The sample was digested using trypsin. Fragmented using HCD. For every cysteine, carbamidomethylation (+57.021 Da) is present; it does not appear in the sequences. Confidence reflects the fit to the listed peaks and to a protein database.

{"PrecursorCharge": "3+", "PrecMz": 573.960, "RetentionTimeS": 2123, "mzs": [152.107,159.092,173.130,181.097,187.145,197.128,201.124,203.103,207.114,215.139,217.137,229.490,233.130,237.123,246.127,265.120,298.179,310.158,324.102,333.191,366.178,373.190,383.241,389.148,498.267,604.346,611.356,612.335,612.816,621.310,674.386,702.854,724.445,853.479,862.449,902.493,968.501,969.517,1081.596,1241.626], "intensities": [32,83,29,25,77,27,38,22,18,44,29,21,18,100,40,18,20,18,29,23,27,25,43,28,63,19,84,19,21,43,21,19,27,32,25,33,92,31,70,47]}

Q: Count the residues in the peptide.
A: Number of residues: 14.

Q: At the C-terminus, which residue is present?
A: Lysine (K)

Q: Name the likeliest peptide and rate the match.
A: {"LTTYCLDEIIDHVK": "99%"}

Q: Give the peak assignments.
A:
- 187.145: a2
- 197.128: b2-H2O
- 203.103: int TT
- 215.139: b2
- 237.123: int TY-CO
- 265.120: int TY
- 298.179: b3-H2O
- 324.102: int YC
- 366.178: int IDH
- 383.241: y3
- 389.148: int CLD
- 498.267: y4
- 611.356: y5
- 621.310: y10^2+
- 702.854: y11^2+
- 724.445: y6
- 853.479: y7
- 968.501: y8
- 1081.596: y9
- 1241.626: y10